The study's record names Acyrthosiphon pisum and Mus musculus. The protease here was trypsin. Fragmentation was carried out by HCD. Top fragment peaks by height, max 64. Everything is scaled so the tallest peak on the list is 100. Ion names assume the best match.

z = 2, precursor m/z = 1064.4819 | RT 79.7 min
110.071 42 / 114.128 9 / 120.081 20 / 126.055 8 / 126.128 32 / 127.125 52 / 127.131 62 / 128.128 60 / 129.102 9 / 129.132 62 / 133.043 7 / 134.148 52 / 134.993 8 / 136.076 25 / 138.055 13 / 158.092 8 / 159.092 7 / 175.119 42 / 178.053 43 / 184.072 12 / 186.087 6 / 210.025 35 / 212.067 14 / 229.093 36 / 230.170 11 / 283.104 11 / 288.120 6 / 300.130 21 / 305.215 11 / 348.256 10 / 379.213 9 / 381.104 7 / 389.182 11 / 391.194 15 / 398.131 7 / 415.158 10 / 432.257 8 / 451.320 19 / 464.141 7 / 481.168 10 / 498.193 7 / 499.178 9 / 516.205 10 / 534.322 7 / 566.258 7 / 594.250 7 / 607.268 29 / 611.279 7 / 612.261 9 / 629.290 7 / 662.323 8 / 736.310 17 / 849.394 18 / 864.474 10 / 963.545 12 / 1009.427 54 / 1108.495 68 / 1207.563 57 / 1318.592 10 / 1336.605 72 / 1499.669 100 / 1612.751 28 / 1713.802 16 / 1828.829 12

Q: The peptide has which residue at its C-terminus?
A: Arginine, R.

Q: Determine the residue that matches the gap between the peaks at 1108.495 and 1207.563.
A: The interval measures 99.068 and matches valine (V), residue mass 99.068.

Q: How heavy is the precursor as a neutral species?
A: It is 2126.949 Da, since (m/z − 1.00728) × 2 gives that value.

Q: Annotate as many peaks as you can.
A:
y1	175.119
y3	391.194
y5	607.268
y6	736.310
y7	849.394
y8	1009.427
y9	1108.495
y10	1207.563
y11	1336.605
y12	1499.669
y13	1612.751
y14	1713.802
y15	1828.829
b2	229.093
b3	300.130
b4	415.158
b5	516.205
b6	629.290
y1-NH3	158.092
y11-H2O	1318.592
b2-NH3	212.067
b3-NH3	283.104
b4-NH3	398.131
b5-H2O	498.193
b5-NH3	499.178
b6-H2O	611.279
b6-NH3	612.261
int. NA	186.087
int. ADT	288.120
immonium C(cam)	133.043
immonium Y	136.076

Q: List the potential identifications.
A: NNADTLYEVVC[Carbamidomethyl]LESESER, probability 0.99

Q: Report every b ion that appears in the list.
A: b2, b3, b4, b5 and b6.

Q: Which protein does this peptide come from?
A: Rab GTPase-activating protein 1 (Rabgap1, A2AWA9, Mus musculus), residues 461 to 478.

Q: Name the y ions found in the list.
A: y1, y3, y5, y6, y7, y8, y9, y10, y11, y12, y13, y14 and y15.

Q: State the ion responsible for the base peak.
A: m/z 1499.669 is due to y12, that is, the last 12 residues (YEVVCLESESER), charge 1+.